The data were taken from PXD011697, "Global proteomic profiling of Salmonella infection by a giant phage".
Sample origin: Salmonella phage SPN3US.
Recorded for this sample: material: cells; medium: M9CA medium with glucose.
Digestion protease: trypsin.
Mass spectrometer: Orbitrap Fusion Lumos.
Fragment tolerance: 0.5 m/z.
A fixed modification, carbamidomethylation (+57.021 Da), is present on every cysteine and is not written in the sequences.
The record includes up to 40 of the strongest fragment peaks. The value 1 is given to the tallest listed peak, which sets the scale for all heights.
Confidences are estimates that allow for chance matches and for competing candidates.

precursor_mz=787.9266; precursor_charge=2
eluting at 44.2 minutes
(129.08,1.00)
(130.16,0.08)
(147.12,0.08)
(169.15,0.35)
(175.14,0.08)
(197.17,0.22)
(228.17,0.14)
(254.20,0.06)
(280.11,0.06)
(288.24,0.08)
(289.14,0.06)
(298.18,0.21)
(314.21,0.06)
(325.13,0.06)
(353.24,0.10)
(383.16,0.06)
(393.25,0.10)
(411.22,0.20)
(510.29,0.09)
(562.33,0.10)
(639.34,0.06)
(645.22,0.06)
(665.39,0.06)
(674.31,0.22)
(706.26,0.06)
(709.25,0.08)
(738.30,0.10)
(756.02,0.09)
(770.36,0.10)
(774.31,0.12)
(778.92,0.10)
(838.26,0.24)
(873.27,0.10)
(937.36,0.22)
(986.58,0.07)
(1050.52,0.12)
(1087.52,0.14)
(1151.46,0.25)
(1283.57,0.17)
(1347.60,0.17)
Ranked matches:
- VKPVTLVEM[Oxidation]GGATEK, 99%
Mods: oxidation on M9; Formula: C68H119N17O23S; Calculated mass: 1573.8385 Da; Explained intensity: 52%; Cleavages seen: 10 of 14; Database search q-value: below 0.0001; Protein's organism: Salmonella phage; Observed mass: 1573.839 Da
Peak assignments:
ion	m/z
y1-H2O	129.08
y11	1151.46
y8	838.26
y13++	674.31
y9	937.36
y13	1347.60
b2	228.17
y10	1050.52
y6	562.33
y14++	738.30
precursor-H2O++	778.92
y7	709.25
y1	147.12
y13-H2O++	665.39
b3	325.13